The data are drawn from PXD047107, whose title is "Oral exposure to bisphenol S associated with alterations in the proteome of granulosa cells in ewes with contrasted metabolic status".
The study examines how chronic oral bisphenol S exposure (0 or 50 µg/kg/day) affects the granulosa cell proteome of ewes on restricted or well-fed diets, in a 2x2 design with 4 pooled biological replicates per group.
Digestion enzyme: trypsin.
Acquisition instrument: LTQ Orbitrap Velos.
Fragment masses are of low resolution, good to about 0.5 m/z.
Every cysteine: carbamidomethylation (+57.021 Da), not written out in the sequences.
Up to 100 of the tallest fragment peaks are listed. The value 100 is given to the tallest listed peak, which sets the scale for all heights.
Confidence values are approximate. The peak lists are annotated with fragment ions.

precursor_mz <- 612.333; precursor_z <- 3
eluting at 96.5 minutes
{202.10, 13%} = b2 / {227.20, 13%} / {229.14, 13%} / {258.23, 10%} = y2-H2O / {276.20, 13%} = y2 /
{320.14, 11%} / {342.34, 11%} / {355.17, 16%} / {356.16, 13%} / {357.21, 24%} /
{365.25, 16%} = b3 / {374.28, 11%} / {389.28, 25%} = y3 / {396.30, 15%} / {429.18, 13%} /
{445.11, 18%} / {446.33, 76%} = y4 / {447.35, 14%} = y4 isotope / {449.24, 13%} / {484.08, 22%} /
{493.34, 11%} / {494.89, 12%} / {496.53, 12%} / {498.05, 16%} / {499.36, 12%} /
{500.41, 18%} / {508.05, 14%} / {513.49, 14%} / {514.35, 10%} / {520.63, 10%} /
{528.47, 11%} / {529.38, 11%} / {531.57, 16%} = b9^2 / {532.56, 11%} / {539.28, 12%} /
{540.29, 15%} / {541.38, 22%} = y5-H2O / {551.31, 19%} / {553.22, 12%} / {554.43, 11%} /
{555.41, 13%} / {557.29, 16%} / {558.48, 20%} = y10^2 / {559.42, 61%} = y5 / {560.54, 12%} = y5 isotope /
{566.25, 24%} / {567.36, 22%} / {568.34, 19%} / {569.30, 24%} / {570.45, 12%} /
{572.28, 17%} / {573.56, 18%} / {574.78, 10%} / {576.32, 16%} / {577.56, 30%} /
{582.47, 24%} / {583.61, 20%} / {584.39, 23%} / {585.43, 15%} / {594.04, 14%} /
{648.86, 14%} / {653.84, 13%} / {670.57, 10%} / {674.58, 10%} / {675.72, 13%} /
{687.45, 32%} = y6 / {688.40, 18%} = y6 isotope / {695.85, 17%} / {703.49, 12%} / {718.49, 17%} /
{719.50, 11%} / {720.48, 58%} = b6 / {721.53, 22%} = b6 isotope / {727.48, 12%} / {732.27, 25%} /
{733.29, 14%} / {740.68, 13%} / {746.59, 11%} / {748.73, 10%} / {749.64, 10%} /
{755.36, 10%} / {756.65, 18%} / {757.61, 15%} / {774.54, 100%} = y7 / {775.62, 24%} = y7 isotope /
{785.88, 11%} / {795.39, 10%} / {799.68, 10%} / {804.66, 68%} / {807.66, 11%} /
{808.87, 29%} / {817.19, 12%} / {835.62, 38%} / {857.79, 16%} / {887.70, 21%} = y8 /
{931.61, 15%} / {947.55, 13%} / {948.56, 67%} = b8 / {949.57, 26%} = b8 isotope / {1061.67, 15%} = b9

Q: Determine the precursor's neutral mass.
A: In daltons, 1833.977, from (m/z − 1.00728) × 3.

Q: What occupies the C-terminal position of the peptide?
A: K, that is, lysine.

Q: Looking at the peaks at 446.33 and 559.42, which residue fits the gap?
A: The step is 113.09; leucine or isoleucine (L/I) has residue mass 113.08 and matches it.

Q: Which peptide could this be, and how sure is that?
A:
  SNYELIDILSQLGIEK, probability 99%

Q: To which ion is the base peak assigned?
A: Ion: y7. m/z: 774.54. Corresponds to the last 7 residues (SQLGIEK), charge 1+.

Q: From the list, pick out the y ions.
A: y2, y3, y4, y5, y6, y7, y8 and y10.

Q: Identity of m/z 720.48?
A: The ion b6 gives the peak at m/z 720.48; it corresponds to the first 6 residues (SNYELI), charge 1+.